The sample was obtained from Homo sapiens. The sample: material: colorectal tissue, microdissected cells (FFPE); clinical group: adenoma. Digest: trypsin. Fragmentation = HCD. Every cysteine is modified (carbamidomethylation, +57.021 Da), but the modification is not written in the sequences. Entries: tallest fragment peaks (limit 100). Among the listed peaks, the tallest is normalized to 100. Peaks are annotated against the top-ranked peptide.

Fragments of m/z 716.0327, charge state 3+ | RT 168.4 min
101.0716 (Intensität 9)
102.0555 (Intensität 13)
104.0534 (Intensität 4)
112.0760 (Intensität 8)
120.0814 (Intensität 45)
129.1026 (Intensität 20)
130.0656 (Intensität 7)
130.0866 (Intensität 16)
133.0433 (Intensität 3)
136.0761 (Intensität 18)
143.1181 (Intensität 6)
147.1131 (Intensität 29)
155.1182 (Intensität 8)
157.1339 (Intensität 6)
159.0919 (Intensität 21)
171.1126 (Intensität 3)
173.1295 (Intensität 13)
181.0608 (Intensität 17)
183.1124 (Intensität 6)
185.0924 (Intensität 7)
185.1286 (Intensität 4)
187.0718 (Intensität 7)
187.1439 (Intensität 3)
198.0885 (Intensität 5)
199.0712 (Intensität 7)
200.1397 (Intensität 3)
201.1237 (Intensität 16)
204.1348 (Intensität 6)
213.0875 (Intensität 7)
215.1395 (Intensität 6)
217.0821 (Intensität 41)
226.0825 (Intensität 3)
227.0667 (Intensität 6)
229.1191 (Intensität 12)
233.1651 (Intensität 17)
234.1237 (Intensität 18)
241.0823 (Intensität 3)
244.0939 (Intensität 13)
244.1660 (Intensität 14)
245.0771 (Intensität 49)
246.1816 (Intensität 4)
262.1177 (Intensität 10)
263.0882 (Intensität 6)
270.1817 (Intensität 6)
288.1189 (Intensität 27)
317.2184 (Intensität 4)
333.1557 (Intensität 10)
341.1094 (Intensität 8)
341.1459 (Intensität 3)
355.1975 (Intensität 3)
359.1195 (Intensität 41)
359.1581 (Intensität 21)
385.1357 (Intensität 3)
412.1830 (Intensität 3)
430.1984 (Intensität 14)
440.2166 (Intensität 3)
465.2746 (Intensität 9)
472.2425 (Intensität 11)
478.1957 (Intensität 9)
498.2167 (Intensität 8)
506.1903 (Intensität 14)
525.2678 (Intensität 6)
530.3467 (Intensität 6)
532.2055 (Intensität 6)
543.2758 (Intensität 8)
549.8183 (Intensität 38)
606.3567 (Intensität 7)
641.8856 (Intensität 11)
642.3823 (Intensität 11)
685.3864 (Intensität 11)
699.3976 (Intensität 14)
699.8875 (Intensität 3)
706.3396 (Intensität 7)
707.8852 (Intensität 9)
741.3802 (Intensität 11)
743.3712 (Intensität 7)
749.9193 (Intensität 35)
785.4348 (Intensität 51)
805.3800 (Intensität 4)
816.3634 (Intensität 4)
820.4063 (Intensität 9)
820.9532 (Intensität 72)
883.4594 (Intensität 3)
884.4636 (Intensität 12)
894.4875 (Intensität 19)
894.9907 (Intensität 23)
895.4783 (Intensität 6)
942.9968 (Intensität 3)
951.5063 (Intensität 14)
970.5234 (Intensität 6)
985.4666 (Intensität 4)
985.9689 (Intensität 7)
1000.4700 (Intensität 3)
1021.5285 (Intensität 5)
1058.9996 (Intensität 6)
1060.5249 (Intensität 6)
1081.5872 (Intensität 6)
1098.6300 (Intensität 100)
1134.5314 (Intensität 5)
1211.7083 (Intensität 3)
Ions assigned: y10+ (1098.6300), y16++ (820.9532), y15++ (785.4348), b2+ (245.0771), imm(F) (120.0814), a2+ (217.0821), b3+ (359.1195), y10++ (549.8183), y14++ (749.9193), y1+ (147.1131), internal ATD (288.1189), y17++ isotope (894.9907), internal AATD (359.1581), y1-H2O+ (129.1026), y17++ (894.4875), internal NF-CO (234.1237), y1-NH3+ (130.0866), y18++ (951.5063), b4+ (506.1903), y13++ (699.3976), internal EN (244.0939), imm(E) (102.0555), y12++ isotope (642.3823), y12++ (641.8856), internal NF (262.1177), internal NFA (333.1557), a4+ (478.1957), b3-H2O+ (341.1094), y11++ (606.3567), internal PS (185.0924), internal DA (187.0718), b2-H2O+ (227.0667), internal AI-CO (157.1339), internal AV-CO (143.1181), y3+ (317.2184), y2+ (246.1816), internal AI (185.1286), y18-NH3++ (942.9968), internal EN-H2O (226.0825), internal AV (171.1126), y11+ (1211.7083)
Sequence: DENFAATDAIPSNVLRDAVK (99%)
Monoisotopic mass: 2145.0702 Da | Protein match: M-phase phosphoprotein 8 (MPHOSPH8, Q99549) | Position in protein: 556-575 | Organism: Homo sapiens | Observed mass: 2145.076 Da | Residues the ladder does not order: D1-E2, P11-D17